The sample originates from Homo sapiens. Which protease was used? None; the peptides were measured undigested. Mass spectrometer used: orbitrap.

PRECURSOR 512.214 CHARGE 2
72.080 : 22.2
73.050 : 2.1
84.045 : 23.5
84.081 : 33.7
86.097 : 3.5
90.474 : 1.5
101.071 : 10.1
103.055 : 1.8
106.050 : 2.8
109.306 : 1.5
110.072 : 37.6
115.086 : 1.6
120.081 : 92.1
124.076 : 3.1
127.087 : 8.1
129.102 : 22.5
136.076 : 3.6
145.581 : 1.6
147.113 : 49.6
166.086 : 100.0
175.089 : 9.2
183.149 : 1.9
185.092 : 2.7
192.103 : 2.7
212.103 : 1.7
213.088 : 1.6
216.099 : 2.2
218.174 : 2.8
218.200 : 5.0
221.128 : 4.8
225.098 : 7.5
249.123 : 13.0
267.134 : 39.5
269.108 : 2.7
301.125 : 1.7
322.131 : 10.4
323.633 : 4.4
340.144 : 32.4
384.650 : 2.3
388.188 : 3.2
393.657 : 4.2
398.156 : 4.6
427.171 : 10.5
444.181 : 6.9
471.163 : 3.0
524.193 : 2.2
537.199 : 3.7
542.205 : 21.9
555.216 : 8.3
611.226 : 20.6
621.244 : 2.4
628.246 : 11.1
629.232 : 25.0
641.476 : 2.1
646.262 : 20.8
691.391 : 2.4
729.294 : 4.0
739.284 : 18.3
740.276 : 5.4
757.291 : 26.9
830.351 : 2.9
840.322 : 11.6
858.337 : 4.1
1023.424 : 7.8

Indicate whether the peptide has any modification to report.
No.

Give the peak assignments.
{"y1 +F": 166.086, "y2 +T": 267.134, "b3 +AMH": 340.144, "b4 +S": 427.171, "b5 +D": 542.205, "b6 +S": 629.232, "b7 +Q": 757.291, "b8 +T": 858.337, "y2-H2O": 249.123, "b3-H2O": 322.131, "b5-H2O": 524.193, "b6-H2O": 611.226, "b7-H2O": 739.284, "b7-NH3": 740.276, "b8-H2O": 840.322, "a2": 175.089, "a7": 729.294, "prec": 1023.424, "internal SQ": 216.099, "internal HS": 225.098, "internal MH": 269.108, "internal MHSD": 471.163, "immonium Q-NH3": 84.045, "immonium Q": 101.071, "immonium H": 110.072, "immonium F": 120.081}

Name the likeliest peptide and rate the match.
{"AMHSDSQTF": 0.99}

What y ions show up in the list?
y1 and y2.

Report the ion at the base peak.
m/z 166.086 is y1: the last residue (F), charge 1+.

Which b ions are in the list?
b3, b4, b5, b6, b7 and b8.